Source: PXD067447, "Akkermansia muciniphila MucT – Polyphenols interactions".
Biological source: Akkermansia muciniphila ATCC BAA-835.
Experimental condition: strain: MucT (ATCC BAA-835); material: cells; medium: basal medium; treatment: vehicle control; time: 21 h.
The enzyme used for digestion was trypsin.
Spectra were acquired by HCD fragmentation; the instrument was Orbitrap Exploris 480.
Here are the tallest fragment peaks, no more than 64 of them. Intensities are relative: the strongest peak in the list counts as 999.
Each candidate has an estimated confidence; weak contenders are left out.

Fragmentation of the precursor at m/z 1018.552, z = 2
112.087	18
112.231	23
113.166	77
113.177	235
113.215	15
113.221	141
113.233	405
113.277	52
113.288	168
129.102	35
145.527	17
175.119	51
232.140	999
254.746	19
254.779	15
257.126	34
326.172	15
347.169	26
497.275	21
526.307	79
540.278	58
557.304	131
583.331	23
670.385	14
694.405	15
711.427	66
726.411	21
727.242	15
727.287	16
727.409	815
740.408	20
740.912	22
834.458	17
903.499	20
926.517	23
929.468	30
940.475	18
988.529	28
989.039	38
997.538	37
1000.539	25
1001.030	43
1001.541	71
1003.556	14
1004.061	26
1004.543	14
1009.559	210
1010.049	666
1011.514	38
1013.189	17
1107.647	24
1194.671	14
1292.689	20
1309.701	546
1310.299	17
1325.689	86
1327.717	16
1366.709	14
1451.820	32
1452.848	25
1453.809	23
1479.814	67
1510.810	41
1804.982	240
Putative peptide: GQALRGKPWISDGIPIDGR
Confidence: 0.99
Alternative assignments: none in contention
Modified residues: none
Elemental formula: C90H146N28O26
Monoisotopic mass: 2035.0963 Da
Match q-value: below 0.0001
Peak labels:
m/z 112.087: imm. R-NH3
m/z 175.119: y1+
m/z 232.140: y2+
m/z 257.126: b3+
m/z 326.172: internal-PID
m/z 347.169: y3+
m/z 526.307: b5+
m/z 540.278: y5-NH3+
m/z 557.304: y5+
m/z 583.331: b6+
m/z 670.385: y6+
m/z 694.405: b7-NH3+
m/z 711.427: b7+
m/z 727.409: y7+
m/z 740.408: b14++
m/z 740.912: b14++ isotope
m/z 929.468: y9+
m/z 1009.559: precursor-H2O++
m/z 1010.049: precursor-NH3++
m/z 1107.647: b10+
m/z 1194.671: b11+
m/z 1292.689: b12-NH3+
m/z 1309.701: b12+
m/z 1325.689: y12+
m/z 1366.709: b13+
m/z 1451.820: a14+
m/z 1479.814: b14+
m/z 1510.810: y14+
m/z 1804.982: b17+